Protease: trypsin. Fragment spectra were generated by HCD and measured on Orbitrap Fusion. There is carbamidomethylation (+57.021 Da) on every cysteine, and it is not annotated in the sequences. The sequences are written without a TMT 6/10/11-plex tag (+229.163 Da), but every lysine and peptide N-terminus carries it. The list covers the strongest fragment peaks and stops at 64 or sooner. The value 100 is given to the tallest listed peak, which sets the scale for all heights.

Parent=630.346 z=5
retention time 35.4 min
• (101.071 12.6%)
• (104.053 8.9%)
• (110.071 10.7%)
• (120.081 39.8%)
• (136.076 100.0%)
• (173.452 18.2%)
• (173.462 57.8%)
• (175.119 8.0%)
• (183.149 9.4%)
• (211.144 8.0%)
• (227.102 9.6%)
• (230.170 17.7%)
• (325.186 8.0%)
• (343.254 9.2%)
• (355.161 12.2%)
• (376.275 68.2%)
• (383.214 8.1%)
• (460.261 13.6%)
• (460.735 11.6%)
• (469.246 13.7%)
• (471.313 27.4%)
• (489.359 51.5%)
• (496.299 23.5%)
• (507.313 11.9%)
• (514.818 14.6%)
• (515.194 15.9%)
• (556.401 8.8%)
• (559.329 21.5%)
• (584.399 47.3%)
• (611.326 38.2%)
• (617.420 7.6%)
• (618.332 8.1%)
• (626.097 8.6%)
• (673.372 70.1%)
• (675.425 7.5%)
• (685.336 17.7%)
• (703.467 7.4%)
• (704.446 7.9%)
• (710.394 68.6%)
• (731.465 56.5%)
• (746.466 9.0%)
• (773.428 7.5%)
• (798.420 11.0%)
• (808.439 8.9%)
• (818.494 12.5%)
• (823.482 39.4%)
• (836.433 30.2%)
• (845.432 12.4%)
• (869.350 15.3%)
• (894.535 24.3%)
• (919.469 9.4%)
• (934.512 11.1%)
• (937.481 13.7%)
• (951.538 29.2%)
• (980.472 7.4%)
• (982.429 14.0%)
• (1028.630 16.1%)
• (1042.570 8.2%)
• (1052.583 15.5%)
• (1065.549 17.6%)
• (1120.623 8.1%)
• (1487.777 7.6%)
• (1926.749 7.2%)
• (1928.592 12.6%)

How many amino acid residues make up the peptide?
Length: 22 residues.

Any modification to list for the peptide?
No, nothing to report.

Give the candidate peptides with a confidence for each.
{"LQLFYPECQPEQILMPINSQLK": 0.99}

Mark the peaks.
immonium Y = 136.076, y1 = 376.275, b4 = 731.465, y2 = 489.359, b3 = 584.399, immonium F = 120.081, b2 = 471.313, b5 = 894.535, whole tag = 230.170, y7 = 1028.630, PECQ internal = 515.194, y7++ = 514.818, immonium Q = 101.071, y5 = 818.494, QPE internal = 355.161, PE internal = 227.102, PI-CO internal = 183.149, b1 = 343.254, immonium M = 104.053, a3 = 556.401, b7 = 1120.623, PIN internal = 325.186, PI internal = 211.144, y4 = 704.446, y3 = 617.420, a4 = 703.467
Apparently also in the isolation window: TEVNYTQLVDLHAR, 3+, precursor 630.01. Ions: y1 = 175.119, y3 = 383.214, b2 = 460.261, y4 = 496.299, b3 = 559.329, y5 = 611.326, b4 = 673.372, y6 = 710.394, y7 = 823.482, b5 = 836.433, b6 = 937.481, y8 = 951.538, y9 = 1052.583